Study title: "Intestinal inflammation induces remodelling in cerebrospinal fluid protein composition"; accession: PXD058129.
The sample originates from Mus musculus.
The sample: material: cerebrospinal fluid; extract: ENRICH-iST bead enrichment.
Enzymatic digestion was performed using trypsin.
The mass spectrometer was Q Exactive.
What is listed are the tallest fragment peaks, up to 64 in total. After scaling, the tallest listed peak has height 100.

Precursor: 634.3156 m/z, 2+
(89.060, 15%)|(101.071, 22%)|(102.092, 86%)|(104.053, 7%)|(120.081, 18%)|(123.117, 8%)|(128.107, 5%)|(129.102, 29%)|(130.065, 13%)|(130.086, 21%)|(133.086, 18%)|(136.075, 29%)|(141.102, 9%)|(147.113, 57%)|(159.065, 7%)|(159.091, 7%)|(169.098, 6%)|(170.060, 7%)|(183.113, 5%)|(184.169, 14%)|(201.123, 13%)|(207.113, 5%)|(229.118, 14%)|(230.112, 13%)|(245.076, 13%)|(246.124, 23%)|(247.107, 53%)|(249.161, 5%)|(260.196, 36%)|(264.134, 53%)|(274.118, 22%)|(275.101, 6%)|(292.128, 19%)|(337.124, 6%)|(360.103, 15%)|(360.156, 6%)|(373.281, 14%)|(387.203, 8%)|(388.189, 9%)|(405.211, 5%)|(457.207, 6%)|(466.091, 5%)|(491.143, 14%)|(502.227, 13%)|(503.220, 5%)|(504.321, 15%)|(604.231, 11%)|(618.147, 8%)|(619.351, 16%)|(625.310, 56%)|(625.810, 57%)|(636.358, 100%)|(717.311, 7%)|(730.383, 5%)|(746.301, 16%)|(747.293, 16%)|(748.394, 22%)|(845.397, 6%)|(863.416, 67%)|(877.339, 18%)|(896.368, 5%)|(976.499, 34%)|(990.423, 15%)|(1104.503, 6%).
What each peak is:
| m/z | ion |
|---|---|
| 147.11 | y1 +K |
| 260.20 | y2 +L |
| 373.28 | y3 +L |
| 504.32 | y4 +M |
| 619.35 | y5 +D |
| 748.39 | y6 +E |
| 863.42 | y7 +D |
| 976.50 | y8 +L |
| 292.13 | b2 +QY |
| 405.21 | b3 +L |
| 129.10 | y1-18 |
| 130.09 | y1-17 |
| 730.38 | y6-18 |
| 274.12 | b2-18 |
| 275.10 | b2-17 |
| 387.20 | b3-18 |
| 388.19 | b3-17 |
| 502.23 | b4-18 |
| 746.30 | b6-18 |
| 877.34 | b7-18 |
| 990.42 | b8-18 |
| 101.07 | a1 |
| 264.13 | a2 |
| 625.31 | parent-18^2+ |
| 201.12 | int. LD-28 |
| 229.12 | int. LD |
| 245.08 | int. DE |
| 360.10 | int. DED |
| 360.16 | int. DML |
| 491.14 | int. DEDM |
| 104.05 | imm M |
| 136.08 | imm Y |
| 625.81 | parent-18^2+ isotope |
Ranking: {"QYLDEDMLLK": "99%"}
Mods: none; Formula: C56H90N12O19S; Share of listed intensity explained: 60%; Protein: Secretogranin-2 (Scg2, Q03517); Organism: Mus musculus; Measured neutral mass: 1266.617 Da